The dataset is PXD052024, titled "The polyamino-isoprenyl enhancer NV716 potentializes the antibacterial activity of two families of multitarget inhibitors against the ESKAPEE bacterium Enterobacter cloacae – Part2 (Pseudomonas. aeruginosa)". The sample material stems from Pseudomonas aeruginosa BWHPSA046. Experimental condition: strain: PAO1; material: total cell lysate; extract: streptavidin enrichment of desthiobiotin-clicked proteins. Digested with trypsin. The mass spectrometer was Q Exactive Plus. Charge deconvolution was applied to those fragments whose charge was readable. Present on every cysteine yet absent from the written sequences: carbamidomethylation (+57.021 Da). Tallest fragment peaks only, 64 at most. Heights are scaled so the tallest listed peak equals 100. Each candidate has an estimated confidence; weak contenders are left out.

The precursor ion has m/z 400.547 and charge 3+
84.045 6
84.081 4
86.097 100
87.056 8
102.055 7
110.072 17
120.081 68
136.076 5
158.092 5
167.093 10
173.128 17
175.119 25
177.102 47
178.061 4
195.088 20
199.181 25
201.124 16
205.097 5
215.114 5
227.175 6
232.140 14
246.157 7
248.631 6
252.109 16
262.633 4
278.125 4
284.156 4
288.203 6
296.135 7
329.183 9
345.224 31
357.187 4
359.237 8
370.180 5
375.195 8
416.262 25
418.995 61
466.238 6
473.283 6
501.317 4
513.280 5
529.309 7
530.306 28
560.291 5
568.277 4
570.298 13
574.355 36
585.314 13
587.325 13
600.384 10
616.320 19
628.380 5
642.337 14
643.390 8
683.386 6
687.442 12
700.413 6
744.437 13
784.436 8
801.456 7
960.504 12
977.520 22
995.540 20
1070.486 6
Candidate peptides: unassigned
Neutral mass: 1198.619 Da